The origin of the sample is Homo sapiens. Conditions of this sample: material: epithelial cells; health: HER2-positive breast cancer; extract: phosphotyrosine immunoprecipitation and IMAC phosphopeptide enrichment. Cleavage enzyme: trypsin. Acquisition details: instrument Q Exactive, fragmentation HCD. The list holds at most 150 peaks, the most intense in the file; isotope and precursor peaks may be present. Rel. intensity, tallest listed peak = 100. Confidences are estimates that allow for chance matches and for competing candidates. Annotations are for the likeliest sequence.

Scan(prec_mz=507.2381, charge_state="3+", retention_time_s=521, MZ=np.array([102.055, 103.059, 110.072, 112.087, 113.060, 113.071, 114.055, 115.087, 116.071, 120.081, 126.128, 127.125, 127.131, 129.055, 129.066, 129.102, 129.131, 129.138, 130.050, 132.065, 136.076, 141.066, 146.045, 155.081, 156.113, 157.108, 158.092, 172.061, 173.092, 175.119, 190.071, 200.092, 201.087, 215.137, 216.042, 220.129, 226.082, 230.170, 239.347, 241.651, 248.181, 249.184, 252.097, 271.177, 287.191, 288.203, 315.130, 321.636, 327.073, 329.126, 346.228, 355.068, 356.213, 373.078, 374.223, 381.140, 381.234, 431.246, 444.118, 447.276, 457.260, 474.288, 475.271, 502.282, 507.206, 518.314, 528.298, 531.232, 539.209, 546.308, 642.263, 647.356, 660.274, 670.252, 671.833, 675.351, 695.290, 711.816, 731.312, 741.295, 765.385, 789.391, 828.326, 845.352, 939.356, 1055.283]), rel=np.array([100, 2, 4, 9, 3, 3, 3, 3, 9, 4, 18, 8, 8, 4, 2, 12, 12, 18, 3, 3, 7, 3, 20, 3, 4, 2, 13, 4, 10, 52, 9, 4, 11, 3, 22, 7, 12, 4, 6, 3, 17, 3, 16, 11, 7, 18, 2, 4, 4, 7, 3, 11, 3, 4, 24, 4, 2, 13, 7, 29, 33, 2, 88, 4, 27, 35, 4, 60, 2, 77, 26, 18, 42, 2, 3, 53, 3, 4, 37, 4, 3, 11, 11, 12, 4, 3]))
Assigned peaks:
ion	m/z
y1	175.119
y2	288.203
y3	531.232
y4	660.274
y5	731.312
y6	845.352
b1	287.191
b2	374.223
b3	475.271
b4	546.308
b5	675.351
b6	789.391
y1-H2O	157.108
y1-NH3	158.092
y2-NH3	271.177
y4-H2O	642.263
y4-H2O^2	321.636
y6-NH3	828.326
b2-H2O	356.213
b3-H2O	457.260
b4-H2O	528.298
a2	346.228
a3	447.276
a4	518.314
a5	647.356
internal TA-H2O	155.081
internal TA	173.092
internal AE	201.087
internal AEN	315.130
internal EY[+79.9663]-H2O	355.068
internal EY[+79.9663]	373.078
internal AEY[+79.9663]	444.118
imm(E)	102.055
imm(R-NH3)	112.087
imm(Y)	136.076
imm(Y(ph))	216.042
cleaved tag	230.170
reporter	126.128
reporter	127.125
reporter	127.131
reporter	129.131
reporter	129.138
imm(E) isotope	103.059
Peptide call: [+229.1629]-GSTAENAEY[+79.9663]LR
Conf.: 99%
Other contenders: none
Mods: a TMT 6/10/11-plex tag on the N-terminus and phosphorylation on Y9 | Elemental formula: C58[13C]4H100N16[15N]O25P | Monoisotopic mass: 1518.6918 Da | Backbone bonds with an ion: 10 of 10 | Protein match: Epidermal growth factor receptor (EGFR, P00533) | Measured neutral mass: 1518.692 Da | Order not shown by the fragments: none